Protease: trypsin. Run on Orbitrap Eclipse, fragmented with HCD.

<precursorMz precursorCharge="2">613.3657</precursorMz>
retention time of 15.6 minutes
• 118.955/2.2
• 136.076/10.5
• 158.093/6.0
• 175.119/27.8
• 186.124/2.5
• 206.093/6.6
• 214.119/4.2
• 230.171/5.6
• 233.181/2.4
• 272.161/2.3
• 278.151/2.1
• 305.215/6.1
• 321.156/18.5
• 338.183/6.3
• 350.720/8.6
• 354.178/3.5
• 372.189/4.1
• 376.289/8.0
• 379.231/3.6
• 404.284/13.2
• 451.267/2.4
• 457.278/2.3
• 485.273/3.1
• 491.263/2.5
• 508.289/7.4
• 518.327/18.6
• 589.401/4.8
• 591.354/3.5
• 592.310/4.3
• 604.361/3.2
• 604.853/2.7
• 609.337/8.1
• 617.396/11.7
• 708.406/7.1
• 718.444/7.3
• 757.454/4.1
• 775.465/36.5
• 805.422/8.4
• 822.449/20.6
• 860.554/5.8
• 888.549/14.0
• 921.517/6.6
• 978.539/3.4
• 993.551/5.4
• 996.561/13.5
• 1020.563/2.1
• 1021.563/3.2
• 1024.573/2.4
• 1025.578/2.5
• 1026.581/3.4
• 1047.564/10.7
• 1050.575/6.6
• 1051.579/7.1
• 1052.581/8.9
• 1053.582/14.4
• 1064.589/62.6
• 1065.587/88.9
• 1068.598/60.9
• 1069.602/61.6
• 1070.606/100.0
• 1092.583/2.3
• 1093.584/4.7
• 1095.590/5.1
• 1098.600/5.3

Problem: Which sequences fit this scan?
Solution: (+304.21)-VNVTGIYR
P(correct): 99%
Runners-up: -

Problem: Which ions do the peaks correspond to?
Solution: 175.119 y1 | 338.183 y2 | 451.267 y3 | 508.289 y4 | 609.337 y5 | 708.406 y6 | 822.449 y7 | 404.284 b1 | 518.327 b2 | 617.396 b3 | 718.444 b4 | 775.465 b5 | 888.549 b6 | 158.093 y1-NH3 | 321.156 y2-NH3 | 491.263 y4-NH3 | 592.310 y5-NH3 | 805.422 y7-NH3 | 757.454 b5-H2O | 376.289 a1 | 589.401 a3 | 860.554 a6 | 604.361 precursor-H2O(2+) | 604.853 precursor-NH3(2+) | 272.161 int. TGI | 372.189 int. NVTG | 136.076 imm. Y | 305.215 intact tag